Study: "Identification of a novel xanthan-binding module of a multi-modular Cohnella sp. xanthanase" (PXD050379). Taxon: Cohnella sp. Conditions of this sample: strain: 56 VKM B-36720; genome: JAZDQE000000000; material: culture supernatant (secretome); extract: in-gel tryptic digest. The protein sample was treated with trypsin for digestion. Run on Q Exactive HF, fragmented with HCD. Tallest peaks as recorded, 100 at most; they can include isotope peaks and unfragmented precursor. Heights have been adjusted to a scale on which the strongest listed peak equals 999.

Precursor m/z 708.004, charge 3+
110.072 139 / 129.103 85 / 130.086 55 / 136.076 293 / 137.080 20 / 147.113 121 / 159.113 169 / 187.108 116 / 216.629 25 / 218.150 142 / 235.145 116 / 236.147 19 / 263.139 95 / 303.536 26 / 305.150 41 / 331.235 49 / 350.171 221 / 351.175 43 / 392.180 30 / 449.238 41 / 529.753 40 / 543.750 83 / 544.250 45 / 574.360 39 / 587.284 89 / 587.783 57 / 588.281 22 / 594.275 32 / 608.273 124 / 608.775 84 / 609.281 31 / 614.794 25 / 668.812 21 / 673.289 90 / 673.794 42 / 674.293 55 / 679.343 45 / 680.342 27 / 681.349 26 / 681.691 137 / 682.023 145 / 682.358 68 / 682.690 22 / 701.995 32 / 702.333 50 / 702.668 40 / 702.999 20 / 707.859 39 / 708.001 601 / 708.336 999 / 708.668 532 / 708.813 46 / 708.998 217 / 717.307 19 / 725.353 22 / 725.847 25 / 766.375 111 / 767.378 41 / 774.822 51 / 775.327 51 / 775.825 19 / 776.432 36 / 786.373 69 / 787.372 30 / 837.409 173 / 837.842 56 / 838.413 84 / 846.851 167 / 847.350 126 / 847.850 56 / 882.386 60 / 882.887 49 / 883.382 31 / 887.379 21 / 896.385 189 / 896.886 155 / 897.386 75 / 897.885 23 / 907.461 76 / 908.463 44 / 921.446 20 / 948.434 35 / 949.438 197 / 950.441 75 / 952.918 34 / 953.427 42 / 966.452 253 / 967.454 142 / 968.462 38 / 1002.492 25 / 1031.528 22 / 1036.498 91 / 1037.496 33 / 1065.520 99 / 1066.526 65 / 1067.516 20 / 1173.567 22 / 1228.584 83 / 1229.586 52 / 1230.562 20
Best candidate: TREGNDLYHEMSDSGVIAK [almost certain, 99%]
Modified residues: none
Elemental formula: C88H140N26O33S
Matched intensity: 66%
Cleavages seen: 11 of 18
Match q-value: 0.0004
Ions assigned:
147.113 y1
218.150 y2
331.235 y3
574.360 y6
907.461 y9
1036.498 y10
1173.567 y11
587.284 y11^2+
668.812 y12^2+
725.353 y13^2+
673.289 b6
786.373 b7
949.438 b8
543.750 b9^2+
608.273 b10^2+
717.307 b12^2+
774.822 b13^2+
846.851 b15^2+
896.385 b16^2+
952.918 b17^2+
129.103 y1-H2O
130.086 y1-NH3
837.842 b15-H2O^2+
887.379 b16-H2O^2+
921.446 a8
701.995 precursor-H2O^3+
702.333 precursor-NH3^3+
708.001 precursor^3+
392.180 int(DLY)
110.072 H immonium
136.076 Y immonium
137.080 Y immonium isotope
544.250 b9^2+ isotope
587.783 y11^2+ isotope
588.281 y11^2+ 2nd isotope
608.775 b10^2+ isotope
609.281 b10^2+ 2nd isotope
674.293 b6 isotope
702.668 precursor-NH3^3+ isotope
702.999 precursor-NH3^3+ 2nd isotope
708.336 precursor^3+ isotope
708.668 precursor^3+ 2nd isotope
708.998 precursor^3+ 3rd isotope
775.327 b13^2+ isotope
775.825 b13^2+ 2nd isotope
787.372 b7 isotope
847.350 b15^2+ isotope
847.850 b15^2+ 2nd isotope
896.886 b16^2+ isotope
897.386 b16^2+ 2nd isotope
897.885 b16^2+ 3rd isotope
908.463 y9 isotope
950.441 b8 isotope
953.427 b17^2+ isotope
1037.496 y10 isotope